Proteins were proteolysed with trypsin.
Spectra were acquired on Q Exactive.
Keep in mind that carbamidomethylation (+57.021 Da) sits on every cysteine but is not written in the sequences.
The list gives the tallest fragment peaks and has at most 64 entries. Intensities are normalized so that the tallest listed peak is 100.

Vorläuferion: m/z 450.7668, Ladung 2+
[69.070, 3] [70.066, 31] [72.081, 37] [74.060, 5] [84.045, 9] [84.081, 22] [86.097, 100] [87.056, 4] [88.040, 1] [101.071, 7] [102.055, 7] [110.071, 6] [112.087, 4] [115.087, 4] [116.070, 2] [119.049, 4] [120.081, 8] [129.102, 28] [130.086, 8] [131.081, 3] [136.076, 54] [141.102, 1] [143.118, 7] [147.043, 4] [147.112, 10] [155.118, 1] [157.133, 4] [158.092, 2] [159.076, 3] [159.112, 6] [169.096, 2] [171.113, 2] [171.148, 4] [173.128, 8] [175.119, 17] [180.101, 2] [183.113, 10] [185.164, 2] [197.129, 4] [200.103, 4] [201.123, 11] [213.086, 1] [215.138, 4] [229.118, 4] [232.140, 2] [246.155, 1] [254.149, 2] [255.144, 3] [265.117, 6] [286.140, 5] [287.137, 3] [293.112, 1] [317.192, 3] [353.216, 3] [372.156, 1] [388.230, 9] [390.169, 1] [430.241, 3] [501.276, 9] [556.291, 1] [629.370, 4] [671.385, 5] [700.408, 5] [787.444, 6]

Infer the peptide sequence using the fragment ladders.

The neutral mass calculated from the precursor m/z 450.7668 and charge 2+ is 899.519 Da.

y series, read from the C-terminus, starting from water plus a proton (19.018):
y1 175.119: +156.101 = R
y2 246.155: +71.036 = A
y3 317.192: +71.037 = A
y4 388.230: +71.038 = A
y6 629.370: +241.140 = possibly L/I + Q
y7 700.408: +71.038 = A
y8 787.444: +87.036 = S
Final y -> MH+: 113.08 = L/I

That gives LSA(241.140 Da)AAAR; these steps do not settle the rest. I and L are not distinguished.

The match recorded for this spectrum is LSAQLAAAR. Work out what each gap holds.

QL accounts for the 241.140 gap (calc. 241.143).
Total: 899.519 Da calculated, 899.519 Da from the precursor.

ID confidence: 0.99
Identified fragments: 84.045 [Imm-Q-NH3] | 86.097 [Imm-L/I] | 101.071 [Imm-Q] | 112.087 [Imm-R-NH3] | 158.092 [y(1)-NH3] | 173.128 [a(2)] | 175.119 [y(1)] | 183.113 [b(2)-H2O] | 201.123 [b(2)] | 246.155 [y(2)] | 254.149 [b(3)-H2O] | 317.192 [y(3)] | 388.230 [y(4)] | 629.370 [y(6)] | 700.408 [y(7)] | 787.444 [y(8)]